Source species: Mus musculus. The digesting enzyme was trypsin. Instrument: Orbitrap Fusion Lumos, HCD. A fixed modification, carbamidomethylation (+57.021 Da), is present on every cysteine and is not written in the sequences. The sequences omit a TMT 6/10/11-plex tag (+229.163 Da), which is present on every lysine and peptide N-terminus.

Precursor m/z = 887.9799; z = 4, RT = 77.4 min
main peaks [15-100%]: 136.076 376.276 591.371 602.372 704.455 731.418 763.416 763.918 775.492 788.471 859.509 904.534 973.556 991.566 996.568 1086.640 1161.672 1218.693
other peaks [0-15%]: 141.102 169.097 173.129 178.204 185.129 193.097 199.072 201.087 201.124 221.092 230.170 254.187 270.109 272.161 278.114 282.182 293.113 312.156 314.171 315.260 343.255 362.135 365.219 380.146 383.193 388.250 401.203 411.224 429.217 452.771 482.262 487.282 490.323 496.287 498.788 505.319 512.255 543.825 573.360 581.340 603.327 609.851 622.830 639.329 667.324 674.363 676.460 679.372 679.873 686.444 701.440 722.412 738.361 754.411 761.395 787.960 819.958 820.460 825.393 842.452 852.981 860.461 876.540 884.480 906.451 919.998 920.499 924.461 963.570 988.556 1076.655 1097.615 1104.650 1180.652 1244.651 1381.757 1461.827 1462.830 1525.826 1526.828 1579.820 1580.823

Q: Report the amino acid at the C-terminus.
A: It is lysine (K).

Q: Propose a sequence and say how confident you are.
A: LFTLAESLGGYESLAELPAIM(ox)THASVPEK (99%)

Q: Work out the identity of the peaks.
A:
| m/z | ion |
|---|---|
| 376.276 | y(1) |
| 505.319 | y(2) |
| 602.372 | y(3) |
| 701.440 | y(4) |
| 788.471 | y(5) |
| 859.509 | y(6) |
| 996.568 | y(7) |
| 498.788 | y(7)++ |
| 1097.615 | y(8) |
| 1244.651 | y(9) |
| 622.830 | y(9)++ |
| 679.372 | y(10)++ |
| 1525.826 | y(12) |
| 763.416 | y(12)++ |
| 819.958 | y(13)++ |
| 884.480 | y(14)++ |
| 919.998 | y(15)++ |
| 343.255 | b(1) |
| 490.323 | b(2) |
| 591.371 | b(3) |
| 704.455 | b(4) |
| 775.492 | b(5) |
| 904.534 | b(6) |
| 991.566 | b(7) |
| 1104.650 | b(8) |
| 1161.672 | b(9) |
| 1218.693 | b(10) |
| 1381.757 | b(11) |
| 1180.652 | y(9)-CH4SO |
| 1461.827 | y(12)-CH4SO |
| 731.418 | y(12)-CH4SO++ |
| 754.411 | y(12)-H2O++ |
| 787.960 | y(13)-CH4SO++ |
| 573.360 | b(3)-H2O |
| 686.444 | b(4)-H2O |
| 973.556 | b(7)-H2O |
| 1086.640 | b(8)-H2O |
| 1579.820 | b(13)-H2O |
| 315.260 | a(1) |
| 676.460 | a(4) |
| 876.540 | a(6) |
| 963.570 | a(7) |
| 1076.655 | a(8) |
| 141.102 | int(PA-CO) |
| 169.097 | int(PA) |
| 173.129 | int(SL-CO) |
| 185.129 | int(LA) |
| 193.097 | int(GY-CO) |
| 201.087 | int(AE) |
| 201.124 | int(SL) |
| 221.092 | int(GY) |
| 272.161 | int(SLA) |
| 278.114 | int(GGY) |
| 282.182 | int(LPA) |
| 293.113 | int(YE) |
| 314.171 | int(LAE) |
| 362.135 | int(YES-H2O) |
| 380.146 | int(YES) |
| 401.203 | int(LAES) |
| 411.224 | int(AELP) |
| 429.217 | int(PAIM(ox)) |
| 667.324 | int(PAIM(ox)TH) |
| 136.076 | immonium Y |
| 230.170 | cleaved tag |
| 679.873 | y(10)++ 13C |
| 763.918 | y(12)++ 13C |
| 820.460 | y(13)++ 13C |
| 920.499 | y(15)++ 13C |
| 1462.830 | y(12)-CH4SO 13C |
| 1526.828 | y(12) 13C |
| 1580.823 | b(13)-H2O 13C |

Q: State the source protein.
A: Cystathionine gamma-lyase (Cth, Q8VCN5), residues 333 to 361.

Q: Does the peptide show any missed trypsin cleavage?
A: No.

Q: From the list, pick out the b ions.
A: b1, b2, b3, b4, b5, b6, b7, b8, b9, b10 and b11.

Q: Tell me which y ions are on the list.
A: y1, y2, y3, y4, y5, y6, y7, y8, y9, y10, y12, y13, y14 and y15.